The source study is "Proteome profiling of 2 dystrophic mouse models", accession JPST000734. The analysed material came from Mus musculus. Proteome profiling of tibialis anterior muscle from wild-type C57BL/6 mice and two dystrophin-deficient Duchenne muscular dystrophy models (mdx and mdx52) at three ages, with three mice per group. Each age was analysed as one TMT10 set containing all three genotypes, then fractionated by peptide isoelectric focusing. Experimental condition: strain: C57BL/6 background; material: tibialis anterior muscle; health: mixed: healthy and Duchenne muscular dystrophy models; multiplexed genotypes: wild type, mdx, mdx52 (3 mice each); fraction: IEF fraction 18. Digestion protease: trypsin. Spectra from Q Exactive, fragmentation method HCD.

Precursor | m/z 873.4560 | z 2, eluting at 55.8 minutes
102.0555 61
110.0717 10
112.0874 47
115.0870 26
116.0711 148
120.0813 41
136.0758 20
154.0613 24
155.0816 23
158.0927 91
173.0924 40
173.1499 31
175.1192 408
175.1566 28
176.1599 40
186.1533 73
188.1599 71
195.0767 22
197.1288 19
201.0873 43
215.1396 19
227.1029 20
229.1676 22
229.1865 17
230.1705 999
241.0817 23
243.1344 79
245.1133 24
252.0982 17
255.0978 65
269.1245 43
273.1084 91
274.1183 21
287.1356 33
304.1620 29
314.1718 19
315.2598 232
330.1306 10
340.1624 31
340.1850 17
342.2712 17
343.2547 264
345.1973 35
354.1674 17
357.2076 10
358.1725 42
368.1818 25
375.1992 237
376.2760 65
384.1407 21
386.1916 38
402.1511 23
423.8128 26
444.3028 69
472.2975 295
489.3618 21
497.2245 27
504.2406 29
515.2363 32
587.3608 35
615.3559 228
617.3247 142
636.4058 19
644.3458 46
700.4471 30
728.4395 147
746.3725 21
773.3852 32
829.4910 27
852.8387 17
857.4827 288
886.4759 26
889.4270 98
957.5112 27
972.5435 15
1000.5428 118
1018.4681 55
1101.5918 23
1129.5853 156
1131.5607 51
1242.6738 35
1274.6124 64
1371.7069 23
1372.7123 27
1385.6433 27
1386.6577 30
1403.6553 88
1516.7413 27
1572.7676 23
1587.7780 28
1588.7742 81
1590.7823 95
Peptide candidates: {"(tmt)-IEE(me)LEE(me)EIEAER": "low", "(tmt)-IEE(me)LEE(me)ELEAER": "low"}
Observed mass: 1744.897 Da
Peak labels (first sequence): 230.17 is tag ion; 175.12 is y1; 472.30 is b2; 857.48 is b5; 343.25 is b1; 375.20 is y3; 315.26 is a1; 615.36 is b3; 1129.59 is b7; 728.44 is b4; 617.32 is y5; 1000.54 is b6; 889.43 is y7; 158.09 is y1-NH3; 273.11 is int(EE(me)); 1403.66 is y11; 243.13 is int(LE); 444.30 is a2; 255.10 is int(EE(me)-H2O); 1274.61 is y10; 102.06 is imm. E; 1018.47 is y8; 1131.56 is y9; 112.09 is imm. R-NH3; 201.09 is int(EA); 358.17 is y3-NH3; 173.09 is int(EA-CO); 386.19 is int(EE(me)L); 587.36 is a3; 1242.67 is b8; 287.14 is y2-NH3; 515.24 is int(EE(me)LE); 1386.66 is y11-H2O isotope; 700.45 is a4; 304.16 is y2; 504.24 is y4; 1372.71 is b9 isotope; 1385.64 is y11-H2O; 829.49 is a5; 368.18 is int(EE(me)L-H2O); 245.11 is int(EE(me)-CO); 402.15 is int(EE(me)E); 1371.71 is b9; 1101.59 is a7; 746.37 is y6; 384.14 is int(EE(me)E-H2O); 215.14 is int(LE-CO); 314.17 is int(IEA); 972.54 is a6; 330.13 is int(EAE)